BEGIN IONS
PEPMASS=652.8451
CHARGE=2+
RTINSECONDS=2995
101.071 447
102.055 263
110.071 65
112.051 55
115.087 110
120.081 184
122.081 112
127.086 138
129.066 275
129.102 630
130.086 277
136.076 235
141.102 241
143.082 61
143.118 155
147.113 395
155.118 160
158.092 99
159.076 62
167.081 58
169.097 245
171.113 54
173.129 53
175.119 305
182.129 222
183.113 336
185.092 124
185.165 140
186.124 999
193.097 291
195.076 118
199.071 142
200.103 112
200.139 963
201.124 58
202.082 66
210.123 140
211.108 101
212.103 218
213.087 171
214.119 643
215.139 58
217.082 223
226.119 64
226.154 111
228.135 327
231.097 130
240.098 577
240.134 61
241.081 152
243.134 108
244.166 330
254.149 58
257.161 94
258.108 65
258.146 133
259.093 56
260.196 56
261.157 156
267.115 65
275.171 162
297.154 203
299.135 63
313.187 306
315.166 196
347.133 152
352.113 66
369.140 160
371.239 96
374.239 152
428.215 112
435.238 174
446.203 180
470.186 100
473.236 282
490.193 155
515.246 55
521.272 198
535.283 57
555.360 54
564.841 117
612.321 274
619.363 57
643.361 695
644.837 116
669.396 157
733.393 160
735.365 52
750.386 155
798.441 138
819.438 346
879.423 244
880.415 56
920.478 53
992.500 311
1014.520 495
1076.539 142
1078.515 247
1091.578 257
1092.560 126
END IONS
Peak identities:
147.113: y1 +K
244.166: y2 +P
535.283: y5 +YGA
750.386: y7 +QS
879.423: y8 +E
992.500: y9 +I
1091.578: y10 +V
214.119: b2 +NV
313.187: b3 +V
129.102: y1-H2O
130.086: y1-NH3
226.154: y2-H2O
186.124: a2
226.119: internal-GAP
101.071: immonium Q
102.055: immonium E
136.076: immonium Y
Putative peptide: NVVIEQSYGAPK [firm]
Modified residues: none
Elemental formula: C58H93N15O19
Calculated mass: 1303.6772 Da
Mass error: -1.2 ppm
Share of listed intensity explained: 29%
Bonds covered: 7 of 11
Taxon: Chlorella vulgaris

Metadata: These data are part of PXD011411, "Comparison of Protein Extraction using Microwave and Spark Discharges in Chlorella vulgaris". Derived from Chlorella vulgaris. Enzyme used for proteolysis: trypsin. Measured on Q Exactive (HCD).